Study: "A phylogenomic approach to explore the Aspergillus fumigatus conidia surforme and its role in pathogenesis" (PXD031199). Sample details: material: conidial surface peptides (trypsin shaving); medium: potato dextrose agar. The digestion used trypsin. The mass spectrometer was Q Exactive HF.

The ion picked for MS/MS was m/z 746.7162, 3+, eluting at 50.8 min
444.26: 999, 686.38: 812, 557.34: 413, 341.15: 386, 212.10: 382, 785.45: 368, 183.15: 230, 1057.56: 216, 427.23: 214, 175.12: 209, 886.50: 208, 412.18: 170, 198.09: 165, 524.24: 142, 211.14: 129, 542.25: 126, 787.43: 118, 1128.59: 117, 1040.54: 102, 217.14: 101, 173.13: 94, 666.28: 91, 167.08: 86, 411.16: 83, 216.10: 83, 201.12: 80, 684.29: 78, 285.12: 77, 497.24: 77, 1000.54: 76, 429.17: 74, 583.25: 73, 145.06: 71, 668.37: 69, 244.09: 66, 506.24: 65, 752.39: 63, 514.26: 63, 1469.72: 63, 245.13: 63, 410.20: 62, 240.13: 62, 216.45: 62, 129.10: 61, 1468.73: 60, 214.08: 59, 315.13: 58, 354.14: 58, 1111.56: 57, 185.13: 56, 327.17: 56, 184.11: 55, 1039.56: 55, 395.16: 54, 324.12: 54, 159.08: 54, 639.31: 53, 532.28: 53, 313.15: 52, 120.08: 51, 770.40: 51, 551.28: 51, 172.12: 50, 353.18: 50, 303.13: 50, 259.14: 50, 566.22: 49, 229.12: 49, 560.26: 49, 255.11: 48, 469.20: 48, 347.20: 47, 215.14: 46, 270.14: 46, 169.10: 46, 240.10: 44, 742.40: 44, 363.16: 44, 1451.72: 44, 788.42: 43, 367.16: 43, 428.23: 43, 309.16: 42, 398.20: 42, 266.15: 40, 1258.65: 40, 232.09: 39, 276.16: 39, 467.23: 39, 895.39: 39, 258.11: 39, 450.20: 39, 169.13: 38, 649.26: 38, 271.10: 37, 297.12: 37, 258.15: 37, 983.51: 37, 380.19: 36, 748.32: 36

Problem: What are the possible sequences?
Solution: GSASGSLPIPNEAGNTVEIPATR
Confidence in the match: very strong, 99%

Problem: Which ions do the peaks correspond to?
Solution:
mz,ion
145.06,b2
159.08,internal-SA
169.10,internal-PA
173.13,internal-SL-CO
175.12,y1
183.15,internal-LP-CO
184.11,internal-PN-CO
198.09,b3-H2O
201.12,internal-SL
211.14,internal-LP
212.10,internal-PN
214.08,internal-SGS-H2O
216.10,b3
229.12,internal-VE
232.09,internal-SGS
240.10,internal-EAG-H2O
240.13,internal-GSL-H2O
244.09,internal-NE
258.11,internal-EAG
258.15,internal-GSL
259.14,y2-NH3
270.14,internal-PAT
276.16,y2
285.12,b4-H2O
297.12,internal-NEA-H2O
303.13,b4
315.13,internal-NEA
341.15,internal-PNE
347.20,y3
412.18,internal-PNEA
427.23,y4-NH3
429.17,b6-H2O
444.26,y4
469.20,internal-PNEAG
532.28,a7
542.25,b7-H2O
551.28,internal-PIPNE
557.34,y5
560.26,b7
583.25,internal-PNEAGN
639.31,b8-H2O
668.37,y6-H2O
686.38,y6
752.39,b9-H2O
770.40,b9
785.45,y7
886.50,y8
983.51,y9-NH3
1000.54,y9
1039.56,y10-H2O
1040.54,y10-NH3
1057.56,y10
1451.72,y14-NH3
1468.73,y14

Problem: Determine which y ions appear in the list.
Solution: y1, y2, y3, y4, y5, y6, y7, y8, y9, y10 and y14.